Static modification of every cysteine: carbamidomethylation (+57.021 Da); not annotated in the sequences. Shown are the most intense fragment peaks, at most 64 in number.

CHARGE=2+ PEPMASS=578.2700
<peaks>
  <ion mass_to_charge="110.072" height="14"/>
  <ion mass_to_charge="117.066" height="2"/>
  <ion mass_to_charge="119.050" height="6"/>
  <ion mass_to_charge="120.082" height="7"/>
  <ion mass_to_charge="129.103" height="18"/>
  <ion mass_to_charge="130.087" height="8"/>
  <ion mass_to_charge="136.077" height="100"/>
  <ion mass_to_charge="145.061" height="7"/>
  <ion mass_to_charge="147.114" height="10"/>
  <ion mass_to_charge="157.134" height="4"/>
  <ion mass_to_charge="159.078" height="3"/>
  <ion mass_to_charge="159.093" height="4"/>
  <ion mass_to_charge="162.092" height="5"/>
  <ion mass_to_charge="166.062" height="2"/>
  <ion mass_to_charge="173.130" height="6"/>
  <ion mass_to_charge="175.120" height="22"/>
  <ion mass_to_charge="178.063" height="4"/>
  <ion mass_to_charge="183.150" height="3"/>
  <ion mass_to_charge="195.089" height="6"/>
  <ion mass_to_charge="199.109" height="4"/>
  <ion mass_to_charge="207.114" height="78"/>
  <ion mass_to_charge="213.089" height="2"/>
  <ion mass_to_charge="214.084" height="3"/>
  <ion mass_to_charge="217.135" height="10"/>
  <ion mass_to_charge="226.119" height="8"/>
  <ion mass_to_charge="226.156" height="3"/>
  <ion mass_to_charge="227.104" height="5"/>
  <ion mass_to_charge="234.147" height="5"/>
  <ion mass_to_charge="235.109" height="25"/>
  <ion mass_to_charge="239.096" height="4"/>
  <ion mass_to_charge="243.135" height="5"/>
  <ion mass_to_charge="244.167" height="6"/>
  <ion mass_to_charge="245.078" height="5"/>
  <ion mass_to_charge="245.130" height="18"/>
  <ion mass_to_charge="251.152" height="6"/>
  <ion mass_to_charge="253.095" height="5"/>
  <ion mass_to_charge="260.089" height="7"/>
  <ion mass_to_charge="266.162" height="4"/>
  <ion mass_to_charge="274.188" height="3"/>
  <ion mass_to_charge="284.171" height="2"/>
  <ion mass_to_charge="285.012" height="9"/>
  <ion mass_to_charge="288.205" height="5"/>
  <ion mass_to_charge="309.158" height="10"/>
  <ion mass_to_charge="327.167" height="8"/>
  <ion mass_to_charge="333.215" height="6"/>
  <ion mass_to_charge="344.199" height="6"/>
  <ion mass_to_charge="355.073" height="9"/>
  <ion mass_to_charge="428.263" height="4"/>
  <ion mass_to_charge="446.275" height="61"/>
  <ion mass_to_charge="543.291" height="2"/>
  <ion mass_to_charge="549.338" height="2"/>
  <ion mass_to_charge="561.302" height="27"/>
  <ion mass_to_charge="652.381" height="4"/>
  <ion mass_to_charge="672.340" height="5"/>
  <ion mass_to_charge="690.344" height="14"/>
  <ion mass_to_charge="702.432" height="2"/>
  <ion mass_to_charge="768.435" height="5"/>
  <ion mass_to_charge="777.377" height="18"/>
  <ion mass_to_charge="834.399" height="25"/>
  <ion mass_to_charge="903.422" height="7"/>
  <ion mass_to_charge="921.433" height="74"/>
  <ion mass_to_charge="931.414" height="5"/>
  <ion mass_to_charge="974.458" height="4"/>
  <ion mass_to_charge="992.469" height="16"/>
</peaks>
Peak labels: y1 +R 175.120 | y2 +L 288.205 | y4 +GT 446.275 | y5 +D 561.302 | y6 +E 690.344 | y7 +S 777.377 | y8 +G 834.399 | y9 +S 921.433 | y10 +A 992.469 | b2 +YA 235.109 | y4-H2O 428.263 | y5-H2O 543.291 | y6-H2O 672.340 | y9-H2O 903.422 | y10-H2O 974.458 | a2 207.114 | internal-SG-CO 117.066 | internal-SG 145.061 | internal-AS 159.078 | internal-ED 245.078 | immonium Y 136.077
Proposed sequence: YASGSEDGTLR
Est. probability: 99%
PTMs: none
Chemical formula: C47H74N14O20
Mass error: +4.4 ppm
Intensity explained: 66%
Bonds covered: 9 of 10
Protein match: Serine-threonine kinase receptor-associated protein (STRAP, Q9Y3F4)
Taxon: Homo sapiens

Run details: Species: Homo sapiens. Tandem mass spectra were obtained by HCD.